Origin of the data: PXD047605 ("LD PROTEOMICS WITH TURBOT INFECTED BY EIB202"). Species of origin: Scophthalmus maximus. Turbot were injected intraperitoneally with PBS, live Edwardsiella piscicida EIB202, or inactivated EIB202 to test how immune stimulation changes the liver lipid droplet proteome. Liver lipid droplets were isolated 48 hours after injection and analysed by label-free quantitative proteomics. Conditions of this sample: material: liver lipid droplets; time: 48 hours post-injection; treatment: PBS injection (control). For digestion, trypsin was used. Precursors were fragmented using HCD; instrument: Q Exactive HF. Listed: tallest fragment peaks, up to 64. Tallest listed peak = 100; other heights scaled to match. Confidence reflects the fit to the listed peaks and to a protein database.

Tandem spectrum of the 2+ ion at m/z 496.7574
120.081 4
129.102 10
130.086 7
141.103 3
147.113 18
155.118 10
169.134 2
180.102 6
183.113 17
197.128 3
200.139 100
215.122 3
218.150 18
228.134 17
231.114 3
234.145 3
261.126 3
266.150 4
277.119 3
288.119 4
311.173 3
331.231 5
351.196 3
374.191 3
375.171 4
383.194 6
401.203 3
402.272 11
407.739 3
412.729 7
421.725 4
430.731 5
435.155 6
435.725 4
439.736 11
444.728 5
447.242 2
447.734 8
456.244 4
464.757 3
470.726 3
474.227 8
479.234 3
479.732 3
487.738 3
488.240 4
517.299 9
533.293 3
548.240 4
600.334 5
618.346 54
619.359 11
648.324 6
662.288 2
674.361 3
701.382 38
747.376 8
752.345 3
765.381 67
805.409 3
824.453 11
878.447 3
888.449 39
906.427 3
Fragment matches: 129.102 (y1-H2O) | 130.086 (y1-NH3) | 147.113 (y1) | 200.139 (a2) | 218.150 (y2) | 228.134 (b2) | 261.126 (internal-LM[+15.9949]) | 288.119 (internal-TDA) | 311.173 (b3-CH4SO) | 331.231 (y3) | 351.196 (y7-CH4SO++) | 374.191 (y7-H2O++) | 375.171 (b3) | 383.194 (y7++) | 401.203 (internal-TDAL) | 402.272 (y4) | 407.739 (y8-CH4SO++) | 430.731 (y8-H2O++) | 435.155 (internal-M[+15.9949]TDA) | 439.736 (y8++) | 464.757 (p-CH4SO++) | 488.240 (p-NH3++) | 517.299 (y5) | 600.334 (y6-H2O) | 618.346 (y6) | 662.288 (b6) | 701.382 (y7-CH4SO) | 747.376 (y7-H2O) | 765.381 (y7)
Peptide candidates:
1. NLM[+15.9949]TDALAK [confident, 99%]
Elemental formula: C41H73N11O15S
Calculated monoisotopic mass: 991.5008 Da
Precursor mass error: -0.6 ppm
Explained intensity: 68%
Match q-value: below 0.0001
Organism: Scophthalmus maximus
Measured neutral mass: 991.500 Da
Residues the ladder does not order: none